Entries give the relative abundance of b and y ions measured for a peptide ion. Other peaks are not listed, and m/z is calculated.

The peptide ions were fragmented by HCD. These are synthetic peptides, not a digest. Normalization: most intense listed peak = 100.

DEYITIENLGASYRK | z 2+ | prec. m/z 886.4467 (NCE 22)
245.077  32% b(2)
408.140  93% b(3)
521.224  39% b(4)
553.309  31% y(4)
622.272  28% b(5)
624.346  9% y(5)
626.338  39% y(11) 2+
681.368  64% y(6)
682.880  51% y(12) 2+
764.412  81% y(13) 2+
794.452  26% y(7)
828.933  71% y(14) 2+
908.495  64% y(8)
978.441  8% b(8)
1037.537  100% y(9)
1091.526  14% b(9)
1150.621  34% y(10)
1251.669  89% y(11)

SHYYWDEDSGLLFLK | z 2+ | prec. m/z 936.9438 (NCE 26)
147.113  6% y(1)
225.098  100% b(2)
260.197  11% y(2)
388.162  86% b(3)
407.265  16% y(3)
520.349  8% y(4)
551.225  32% b(4)
620.731  1% b(10) 2+
677.273  5% b(11) 2+
690.455  5% y(6)
733.815  3% b(12) 2+
737.304  10% b(5)
777.487  14% y(7)
807.349  3% b(13) 2+
852.331  10% b(6)
892.514  8% y(8)
893.428  9% y(14) 2+
981.374  4% b(7)
1021.556  13% y(9)
1096.401  6% b(8)
1136.583  28% y(10)
1183.433  2% b(9)
1240.454  5% b(10)
1322.663  34% y(11)
1353.538  8% b(11)
1466.622  8% b(12)
1485.726  34% y(12)
1613.691  3% b(13)
1648.789  23% y(13)

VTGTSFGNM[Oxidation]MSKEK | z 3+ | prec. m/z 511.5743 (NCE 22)
201.123  21% b(2)
470.715  1% y(8) 2+
544.249  2% y(9) 2+
587.765  7% y(10) 2+
638.289  6% y(11) 2+
666.800  100% y(12) 2+
717.324  57% y(13) 2+
940.423  1% y(8)

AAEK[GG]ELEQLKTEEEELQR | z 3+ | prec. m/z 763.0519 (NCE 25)
143.081  34% b(2)
175.119  25% y(1)
272.124  10% b(3)
303.178  5% y(2)
416.262  11% y(3)
507.249  5% b(8) 2+
514.262  29% b(4)
545.304  12% y(4)
581.291  44% y(9) 2+
627.838  9% b(10) 2+
637.833  16% y(10) 2+
643.305  22% b(5)
674.347  29% y(5)
678.362  9% b(11) 2+
701.862  21% y(11) 2+
742.883  21% b(12) 2+
756.389  14% b(6)
766.384  49% y(12) 2+
803.389  29% y(6)
807.404  9% b(13) 2+
822.926  64% y(13) 2+
885.431  14% b(7)
887.447  100% y(14) 2+
932.432  35% y(7)
936.447  12% b(15) 2+
1008.516  65% y(15) 2+
1013.490  25% b(8)
1033.480  78% y(8)
1073.037  40% y(16) 2+
1126.574  31% b(9)
1161.575  17% y(9)

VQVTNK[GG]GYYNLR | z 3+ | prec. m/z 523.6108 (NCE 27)
175.119  5% y(1)
228.134  46% b(2)
288.203  5% y(2)
327.203  7% b(3)
364.690  2% y(5) 2+
392.719  3% b(6) 2+
402.246  17% y(3)
428.250  2% b(4)
514.270  20% y(7) 2+
542.293  3% b(5)
565.309  46% y(4)
571.291  24% y(8) 2+
621.815  46% y(9) 2+
671.349  100% y(10) 2+
728.373  33% y(5)
735.378  15% y(11) 2+
785.394  80% y(6)
1027.532  12% y(7)
1141.575  8% y(8)
1242.623  3% y(9)

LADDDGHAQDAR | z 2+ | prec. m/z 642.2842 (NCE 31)
175.119  13% y(1)
185.128  17% b(2)
246.156  100% y(2)
361.183  9% y(3)
377.683  15% y(7) 2+
415.182  9% b(4)
435.197  12% y(8) 2+
489.242  14% y(4)
492.710  28% y(9) 2+
550.224  62% y(10) 2+
560.279  36% y(5)
585.742  60% y(11) 2+
697.338  14% y(6)
724.290  9% b(7)
754.359  30% y(7)
869.386  9% y(8)
984.413  12% y(9)
1038.412  34% b(10)
1099.440  30% y(10)
1170.477  9% y(11)

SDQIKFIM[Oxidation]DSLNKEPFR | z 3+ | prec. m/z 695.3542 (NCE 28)
175.119  1% y(1)
203.066  14% b(2)
331.125  37% b(3)
419.240  2% y(3)
444.209  9% b(4)
591.279  4% b(10) 2+
626.803  2% y(10) 2+
676.378  7% y(5)
683.345  2% y(11) 2+
756.879  6% y(12) 2+
790.421  2% y(6)
820.927  100% y(13) 2+
877.469  38% y(14) 2+
941.498  8% y(15) 2+
1094.519  3% b(9)
1181.551  1% b(10)

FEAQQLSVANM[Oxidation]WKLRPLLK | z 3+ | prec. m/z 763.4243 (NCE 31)
147.113  21% y(1)
260.197  8% y(2)
277.118  100% b(2)
348.155  19% b(3)
470.334  19% y(4)
476.214  10% b(4)
604.273  8% b(5)
626.435  12% y(5)
657.889  8% y(10) 2+
693.408  23% y(11) 2+
717.357  6% b(6)
739.519  12% y(6)
742.942  13% y(12) 2+
786.458  71% y(13) 2+
843.000  65% y(14) 2+
903.457  6% b(8)
907.029  42% y(15) 2+
958.496  29% b(16) 2+
971.059  19% y(16) 2+
1006.577  63% y(17) 2+
1071.099  6% y(18) 2+

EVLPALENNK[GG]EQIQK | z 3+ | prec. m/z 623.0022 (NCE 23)
147.113  1% y(1)
229.118  11% b(2)
275.171  1% y(2)
342.202  3% b(3)
388.255  1% y(3)
516.314  1% y(4)
558.294  2% y(8) 2+
622.815  6% y(9) 2+
645.357  2% y(5)
679.357  5% y(10) 2+
714.876  6% y(11) 2+
763.402  100% y(12) 2+
819.944  20% y(13) 2+

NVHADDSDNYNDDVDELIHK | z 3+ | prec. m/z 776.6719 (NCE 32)
147.113  18% y(1)
214.119  6% b(2)
284.172  100% y(2)
326.638  1% b(6) 2+
351.178  46% b(3)
370.154  2% b(7) 2+
377.708  3% y(6) 2+
397.256  29% y(3)
422.215  22% b(4)
427.243  6% y(7) 2+
427.667  6% b(8) 2+
484.689  8% b(9) 2+
484.756  3% y(8) 2+
510.340  20% y(4)
537.242  14% b(5)
542.269  4% y(9) 2+
566.221  9% b(10) 2+
599.291  3% y(10) 2+
639.382  25% y(5)
652.269  28% b(6)
680.755  2% b(12) 2+
737.844  1% y(12) 2+
739.301  19% b(7)
754.409  63% y(6)
853.478  31% y(7)
854.328  54% b(8)
953.901  1% y(16) 2+
968.370  97% b(9)
1057.948  4% y(18) 2+
1083.532  37% y(9)
1131.434  19% b(10)
1197.575  37% y(10)
1360.638  3% y(11)
1474.681  1% y(12)
1475.531  6% b(13)

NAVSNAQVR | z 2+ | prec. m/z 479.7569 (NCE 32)
175.119  12% y(1)
186.087  29% b(2)
274.187  4% y(2)
285.156  20% b(3)
372.188  2% b(4)
402.246  6% y(3)
473.283  11% y(4)
587.326  18% y(5)
674.358  100% y(6)
685.326  1% b(7)
773.426  51% y(7)
844.464  2% y(8)

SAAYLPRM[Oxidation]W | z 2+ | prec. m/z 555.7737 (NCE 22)
159.076  20% b(2)
205.097  4% y(1)
230.114  25% b(3)
359.689  4% y(5) 2+
393.177  24% b(4)
441.221  5% y(6) 2+
476.739  14% y(7) 2+
506.261  20% b(5)
508.234  2% y(3)
512.258  1% y(8) 2+
605.286  100% y(4)
718.370  39% y(5)
759.415  1% b(7)
881.434  26% y(6)
906.450  2% b(8)
952.471  20% y(7)